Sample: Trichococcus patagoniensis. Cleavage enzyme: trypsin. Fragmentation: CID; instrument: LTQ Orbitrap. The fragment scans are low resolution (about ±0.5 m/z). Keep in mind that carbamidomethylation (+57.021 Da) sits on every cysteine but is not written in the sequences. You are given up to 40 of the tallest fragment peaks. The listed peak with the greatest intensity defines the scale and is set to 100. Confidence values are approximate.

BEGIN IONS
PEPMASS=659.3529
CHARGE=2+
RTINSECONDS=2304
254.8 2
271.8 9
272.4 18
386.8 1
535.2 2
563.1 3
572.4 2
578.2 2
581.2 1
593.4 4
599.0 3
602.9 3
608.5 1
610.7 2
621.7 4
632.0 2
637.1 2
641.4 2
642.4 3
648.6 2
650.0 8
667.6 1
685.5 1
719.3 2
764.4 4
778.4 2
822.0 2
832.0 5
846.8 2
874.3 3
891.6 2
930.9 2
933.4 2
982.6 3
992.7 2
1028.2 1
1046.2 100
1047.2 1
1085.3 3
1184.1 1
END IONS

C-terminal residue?
It is arginine (R).

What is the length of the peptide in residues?
11 residues long.

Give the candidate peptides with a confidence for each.
IPDVM[+15.9949]FIVDPR
Certainty: confident

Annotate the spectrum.
- 254.8: y2-NH3
- 271.8: y2
- 599.0: y5
- 832.0: b7
- 1046.2: b9
- 1047.2: b9 iso1

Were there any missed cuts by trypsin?
There are none.

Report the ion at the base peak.
You are looking at b9 at m/z 1046.2, which corresponds to the first 9 residues (IPDVMFIVD), charge 1+.

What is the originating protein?
Small ribosomal subunit protein uS2 (rpsB, A0A2T5IKB4), residues 157 to 167.

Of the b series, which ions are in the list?
b7 and b9.